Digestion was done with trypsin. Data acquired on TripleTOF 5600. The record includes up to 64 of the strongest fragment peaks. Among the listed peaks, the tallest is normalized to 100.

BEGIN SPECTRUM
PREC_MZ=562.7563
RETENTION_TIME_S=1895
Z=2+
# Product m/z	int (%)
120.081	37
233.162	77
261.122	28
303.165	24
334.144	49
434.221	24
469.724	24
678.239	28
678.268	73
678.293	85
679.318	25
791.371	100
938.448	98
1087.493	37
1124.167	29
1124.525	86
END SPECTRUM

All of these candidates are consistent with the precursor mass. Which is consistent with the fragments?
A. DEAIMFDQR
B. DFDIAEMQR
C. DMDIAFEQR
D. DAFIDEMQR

Answer D: DAFIDEMQR. Matched b and y ions by option: 0 for A, 1 for B, 0 for C and 6 for D.

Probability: 0.99
Ion assignments: 120.081 is F immonium | 334.144 is b3+ | 434.221 is y3+ | 469.724 is y7++ | 678.293 is y5+ | 791.371 is y6+ | 938.448 is y7+